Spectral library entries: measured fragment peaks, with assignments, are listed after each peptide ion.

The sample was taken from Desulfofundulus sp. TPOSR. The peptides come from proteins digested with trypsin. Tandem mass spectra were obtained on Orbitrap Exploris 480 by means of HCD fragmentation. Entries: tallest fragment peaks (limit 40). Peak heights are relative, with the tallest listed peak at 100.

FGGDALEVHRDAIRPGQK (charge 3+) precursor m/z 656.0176
120.08 100 imm. F
129.10 9 y1-18
143.12 13
171.11 13
177.10 14 a2
205.10 19 b2
242.15 16
262.12 5 b3
327.17 5
371.19 4
377.15 7 b4
500.62 6
535.30 6
587.34 10
589.33 6 y10^2+
606.99 8 y17^3+
630.86 7
638.87 11 y11^2+
650.34 5 prec-17^3+
666.37 5
703.39 22 y12^2+
731.40 4
741.42 5
750.42 42
759.93 24 y13^2+
769.47 4 y7
795.45 31 y14^2+
805.94 7
814.94 7
817.43 5
845.94 10
852.96 13 y15^2+
864.47 11
881.48 48 y16^2+
901.48 11 y17-17^2+
909.99 91 y17^2+
911.48 7
977.56 7
1173.68 21
1260.71 5
Match confidence: high

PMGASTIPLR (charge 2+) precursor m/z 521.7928
104.05 5 imm. M
129.10 4
133.20 2
153.10 29
175.12 8 y1
201.11 43 a2
229.10 15 b2
286.12 13 b3
303.22 3
329.17 5 a4
357.16 6 b4
358.22 2
368.23 5 y3-17
385.26 12 y3
478.26 2
478.75 2
489.28 12
498.35 3 y4
509.22 2
549.34 2
567.35 5
599.39 9 y5
602.37 17
666.42 3
686.42 25 y6
715.45 4
757.46 9 y7
780.46 5
786.51 2
796.48 3 y8-18
814.48 100 y8
851.51 5
900.53 3
945.52 53 y9
945.77 3
1011.31 2
Match confidence: high

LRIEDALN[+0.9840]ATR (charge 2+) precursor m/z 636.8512
102.06 8 imm. E
110.07 13
120.08 9
129.10 25
136.08 20
158.09 9 y1-17
175.12 45 y1
185.17 8
199.18 24
227.18 20
253.17 23 b2-17
259.14 8 y2-17
270.19 7 b2
347.21 100 y3
357.23 19
462.23 26 y4
485.26 7
512.32 10 b4
586.31 8
593.83 10
597.67 24
622.85 7
627.35 63 b5
627.84 21 prec-18^2+
628.34 38 prec-17^2+
632.85 8
633.09 25
646.35 48 y6
698.39 8 b6
761.38 16 y7
811.46 21 b7
829.48 11
835.35 18
890.44 10
926.50 87 b8
934.41 30
997.54 15 b9
998.52 8
1003.51 21 y9
1047.50 25
Match confidence: high

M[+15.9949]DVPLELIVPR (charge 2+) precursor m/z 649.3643
101.07 5
102.06 5 imm. E
104.05 5 imm. M
104.07 4
110.07 5
120.08 18
129.10 37
130.09 5
136.08 20
147.11 5
159.09 5
175.12 10 y1
183.15 4
185.09 5
204.14 4
263.07 23 b2
270.11 6
272.17 7 y2
298.14 6 b3-64
334.15 4 a3
340.19 4 int(PLE)
362.14 35 b3
371.24 6 y3
484.34 5 y4
559.32 4
597.41 8 y5
614.30 11
643.30 5
643.63 5
688.40 5
700.33 6
726.45 9 y6
748.86 21
749.36 22
839.54 4 y7
858.90 9
902.44 13
936.59 100 y8
1002.48 4
1029.62 5
Match confidence: high